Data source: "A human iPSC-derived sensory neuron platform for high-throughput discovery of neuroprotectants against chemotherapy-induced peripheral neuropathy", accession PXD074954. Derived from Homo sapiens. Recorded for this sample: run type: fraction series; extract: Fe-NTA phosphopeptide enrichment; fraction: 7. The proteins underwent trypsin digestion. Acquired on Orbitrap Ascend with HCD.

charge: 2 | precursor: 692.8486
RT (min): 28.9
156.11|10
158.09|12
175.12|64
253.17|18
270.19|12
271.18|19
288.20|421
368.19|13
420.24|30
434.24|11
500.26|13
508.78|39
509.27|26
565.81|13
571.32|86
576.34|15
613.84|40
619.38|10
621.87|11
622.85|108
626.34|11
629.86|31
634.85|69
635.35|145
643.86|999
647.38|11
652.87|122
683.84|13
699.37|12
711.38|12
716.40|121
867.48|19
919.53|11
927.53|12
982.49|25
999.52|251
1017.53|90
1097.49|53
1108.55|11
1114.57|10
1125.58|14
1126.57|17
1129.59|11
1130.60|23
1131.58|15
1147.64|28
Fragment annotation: 643.86: prec-H3PO4²⁺, 288.20: y2, 999.52: b7-H3PO4, 716.40: b4-H3PO4, 571.32: y5, 175.12: y1, 1097.49: b7, 420.24: b1, 867.48: y8-H3PO4, 271.18: y2-NH3, 576.34: b2, 500.26: b7-H3PO4²⁺, 683.84: prec-H2O²⁺, 270.19: y2-H2O, 711.38: y7-H3PO4, 158.09: y1-NH3, 434.24: y8-H3PO4²⁺, 647.38: b3, 619.38: a3
First choice: [TMTpro]-DRAS[Phospho]PADLR - 0.99
Mods: a TMTpro tag on the N-terminus and phosphorylation on S4 | Molecular formula: C48[13C]7H95N16[15N]2O21P | Bond coverage: 6 of 8 | Taxon: Homo sapiens | Order taken from the database: P5-D7